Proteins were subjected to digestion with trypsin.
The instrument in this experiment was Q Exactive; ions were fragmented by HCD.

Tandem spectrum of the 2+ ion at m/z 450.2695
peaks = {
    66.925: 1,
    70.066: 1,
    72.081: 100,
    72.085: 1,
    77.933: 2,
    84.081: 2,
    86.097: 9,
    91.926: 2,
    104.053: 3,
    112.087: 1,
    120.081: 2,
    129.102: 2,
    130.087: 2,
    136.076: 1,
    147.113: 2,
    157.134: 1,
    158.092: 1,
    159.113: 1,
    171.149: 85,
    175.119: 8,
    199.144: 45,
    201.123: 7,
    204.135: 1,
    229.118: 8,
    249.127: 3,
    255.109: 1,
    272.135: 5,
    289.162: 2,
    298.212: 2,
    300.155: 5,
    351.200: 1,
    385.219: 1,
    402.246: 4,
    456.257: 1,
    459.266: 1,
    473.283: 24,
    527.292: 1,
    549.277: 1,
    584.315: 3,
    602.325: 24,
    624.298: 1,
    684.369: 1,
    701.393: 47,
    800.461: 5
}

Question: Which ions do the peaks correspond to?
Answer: {"y1": 175.119, "y2": 289.162, "y3": 402.246, "y4": 473.283, "y5": 602.325, "y6": 701.393, "y6²⁺": 351.200, "y7": 800.461, "b2": 199.144, "b3": 298.212, "y1-NH3": 158.092, "y2-NH3": 272.135, "y3-NH3": 385.219, "y4-NH3": 456.257, "y5-H2O": 584.315, "y6-NH3": 684.369, "a2": 171.149, "internal VE-CO": 201.123, "internal VE": 229.118, "internal VEA": 300.155, "immonium V": 72.081, "immonium L/I": 86.097, "immonium R-NH3": 112.087}

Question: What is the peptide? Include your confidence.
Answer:
1) VVVEALNR | 99%

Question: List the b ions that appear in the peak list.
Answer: b2 and b3.

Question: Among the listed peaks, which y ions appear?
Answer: y1, y2, y3, y4, y5, y6 and y7.

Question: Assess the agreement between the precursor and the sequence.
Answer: m/z (calc) = 450.2691; error = +0.9 ppm.